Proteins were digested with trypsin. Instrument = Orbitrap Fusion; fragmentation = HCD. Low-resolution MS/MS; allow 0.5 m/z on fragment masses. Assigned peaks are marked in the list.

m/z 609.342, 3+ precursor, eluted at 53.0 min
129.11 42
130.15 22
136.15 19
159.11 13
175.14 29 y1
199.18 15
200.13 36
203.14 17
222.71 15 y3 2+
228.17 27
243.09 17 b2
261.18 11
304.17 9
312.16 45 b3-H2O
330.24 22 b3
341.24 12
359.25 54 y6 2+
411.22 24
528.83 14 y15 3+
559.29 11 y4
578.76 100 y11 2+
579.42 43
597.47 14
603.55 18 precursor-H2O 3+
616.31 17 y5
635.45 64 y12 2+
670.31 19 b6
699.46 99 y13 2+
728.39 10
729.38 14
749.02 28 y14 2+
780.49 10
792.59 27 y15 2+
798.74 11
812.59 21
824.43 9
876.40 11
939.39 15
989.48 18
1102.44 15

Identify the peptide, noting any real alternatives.
[+27.9949]-TLSVKIPAGVDTGDRIR (prob. 85%); else T[+27.9949]LSVKIPAGVDTGDRIR (prob. 5%)
The fragments leave the site open.

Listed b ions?
b2, b3 and b6.

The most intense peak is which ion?
The ion observed at m/z 578.76 is y11 2+. It represents the last 11 residues (PAGVDTGDRIR), charge 2+.

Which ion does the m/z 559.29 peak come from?
m/z 559.29, ion y4, the last 4 residues (DRIR), charge 1+.

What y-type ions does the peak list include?
y1, y3, y4, y5, y6, y11, y12, y13, y14 and y15.